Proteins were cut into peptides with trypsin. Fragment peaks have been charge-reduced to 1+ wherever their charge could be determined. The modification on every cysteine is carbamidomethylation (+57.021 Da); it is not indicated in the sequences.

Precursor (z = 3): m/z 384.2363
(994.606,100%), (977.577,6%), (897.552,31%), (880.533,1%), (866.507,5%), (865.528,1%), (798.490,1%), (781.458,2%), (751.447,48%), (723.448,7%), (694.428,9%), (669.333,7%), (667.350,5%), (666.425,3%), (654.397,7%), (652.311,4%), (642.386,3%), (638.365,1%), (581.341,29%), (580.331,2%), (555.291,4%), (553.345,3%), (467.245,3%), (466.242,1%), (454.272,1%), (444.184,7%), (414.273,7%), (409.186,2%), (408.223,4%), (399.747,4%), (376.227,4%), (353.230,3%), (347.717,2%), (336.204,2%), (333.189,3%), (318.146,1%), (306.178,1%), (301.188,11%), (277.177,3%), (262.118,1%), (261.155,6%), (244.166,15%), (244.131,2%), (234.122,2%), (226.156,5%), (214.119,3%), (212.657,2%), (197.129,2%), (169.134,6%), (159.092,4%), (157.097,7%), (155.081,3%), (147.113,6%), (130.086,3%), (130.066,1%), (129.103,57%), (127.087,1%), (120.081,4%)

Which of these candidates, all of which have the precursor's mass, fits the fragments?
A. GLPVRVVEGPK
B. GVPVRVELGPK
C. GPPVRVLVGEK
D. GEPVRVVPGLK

The answer is B, GVPVRVELGPK.

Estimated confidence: almost certain, 99%
What each peak is: {"internal GP-CO": 127.09, "a(2)": 129.10, "y(1)-NH3": 130.09, "y(1)": 147.11, "internal GP": 155.08, "b(2)": 157.10, "internal VP-CO": 169.13, "internal VP": 197.13, "a(3)": 226.16, "y(2)": 244.17, "y(3)": 301.19, "internal PVR": 353.23, "y(7) 2+": 399.75, "y(4)": 414.27, "b(9) 2+": 454.27, "internal PVRVE": 581.34, "y(6)": 642.39, "internal PVRVEL": 694.43, "y(7)-NH3": 781.46, "y(7)": 798.49, "y(8)-NH3": 880.53, "y(8)": 897.55, "y(9)-NH3": 977.58, "y(9)": 994.61}